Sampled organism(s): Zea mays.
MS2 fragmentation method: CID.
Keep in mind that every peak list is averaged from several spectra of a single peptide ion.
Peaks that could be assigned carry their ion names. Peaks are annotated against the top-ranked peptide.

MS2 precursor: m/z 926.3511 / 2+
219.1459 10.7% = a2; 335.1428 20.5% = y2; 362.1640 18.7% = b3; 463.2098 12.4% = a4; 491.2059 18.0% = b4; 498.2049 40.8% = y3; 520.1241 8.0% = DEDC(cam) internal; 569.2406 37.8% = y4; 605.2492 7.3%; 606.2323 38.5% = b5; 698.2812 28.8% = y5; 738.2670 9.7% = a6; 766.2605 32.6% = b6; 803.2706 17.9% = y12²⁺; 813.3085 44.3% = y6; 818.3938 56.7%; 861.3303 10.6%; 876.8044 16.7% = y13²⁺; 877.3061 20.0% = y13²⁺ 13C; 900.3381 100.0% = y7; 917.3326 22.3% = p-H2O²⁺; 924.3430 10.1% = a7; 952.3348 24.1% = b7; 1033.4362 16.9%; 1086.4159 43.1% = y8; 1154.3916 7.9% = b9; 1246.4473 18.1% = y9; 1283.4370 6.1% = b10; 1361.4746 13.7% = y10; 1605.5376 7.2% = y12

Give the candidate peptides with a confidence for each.
* VFDEDC(cam)WSDEAYC(cam)R | near certain, 99%

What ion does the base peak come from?
m/z 900.3381 is y7: the last 7 residues (SDEAYCR), charge 1+.

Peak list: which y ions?
y2, y3, y4, y5, y6, y7, y8, y9, y10, y12 and y13.

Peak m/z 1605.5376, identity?
The peak at m/z 1605.5376 is y12: the last 12 residues (DEDCWSDEAYCR), charge 1+.